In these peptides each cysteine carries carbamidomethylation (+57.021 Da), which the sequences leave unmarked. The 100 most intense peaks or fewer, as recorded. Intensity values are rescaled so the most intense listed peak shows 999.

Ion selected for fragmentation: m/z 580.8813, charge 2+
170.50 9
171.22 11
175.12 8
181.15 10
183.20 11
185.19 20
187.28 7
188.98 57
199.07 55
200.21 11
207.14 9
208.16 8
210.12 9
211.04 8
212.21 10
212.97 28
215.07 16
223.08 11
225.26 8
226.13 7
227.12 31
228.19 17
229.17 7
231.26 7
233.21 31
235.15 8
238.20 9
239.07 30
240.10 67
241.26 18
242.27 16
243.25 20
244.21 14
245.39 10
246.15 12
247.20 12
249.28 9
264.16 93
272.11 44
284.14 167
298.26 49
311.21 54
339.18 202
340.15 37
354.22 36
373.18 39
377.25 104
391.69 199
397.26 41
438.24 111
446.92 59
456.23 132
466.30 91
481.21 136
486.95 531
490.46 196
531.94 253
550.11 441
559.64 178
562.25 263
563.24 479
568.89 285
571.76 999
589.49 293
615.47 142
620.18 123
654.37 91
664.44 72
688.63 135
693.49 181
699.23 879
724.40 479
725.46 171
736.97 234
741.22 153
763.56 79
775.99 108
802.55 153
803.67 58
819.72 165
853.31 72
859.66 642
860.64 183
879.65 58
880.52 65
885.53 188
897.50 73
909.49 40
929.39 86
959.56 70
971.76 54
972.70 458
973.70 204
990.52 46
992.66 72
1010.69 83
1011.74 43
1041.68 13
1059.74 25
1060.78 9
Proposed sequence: TSLGNVVLLLK(+4) [secure]
Theoretical neutral mass: 1159.7478 Da
Precursor mass error: +0.2 ppm
Share of listed intensity explained: 42%
Bond coverage: 10 of 10
From protein: Pre-mRNA-splicing factor ATP-dependent RNA helicase DHX16 (DHX16, O60231)
Protein positions: 758-768
Protein's organism: Homo sapiens
Order not shown by the fragments: none
Annotated peaks:
ion	m/z
y2	264.16
y3	377.25
y4	490.46
y5	589.49
y6	688.63
y7	802.55
y8	859.66
y9	972.70
y9++	486.95
y10	1059.74
b2	188.98
b9	897.50
b10	1010.69
b3-H2O	284.14
b5-NH3	456.23
b7-NH3	654.37
b9-H2O	879.65
b9-NH3	880.52
b10-H2O	992.66
prec-H2O++	571.76
y7 13C	803.67
y8 13C	860.64
y9 13C	973.70
b10 13C	1011.74
y10 13C	1060.78

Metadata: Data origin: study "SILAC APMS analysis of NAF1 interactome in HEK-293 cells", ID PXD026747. Organism(s): Homo sapiens. Affinity purification of GFP-tagged H/ACA RNP proteins (NAF1, NHP2, GAR1) from inducible HEK293 cells with SILAC labelling against control cells without the tagged protein. The aim is to map the interactome and the assembly intermediates of box H/ACA RNPs. Recorded for this sample: strain: Flp-In T-REx 293; material: cells; time: 3 h induction. The sample was digested using trypsin. The instrument used was LTQ Orbitrap Elite. MS2 resolution: low (0.5 m/z tolerance).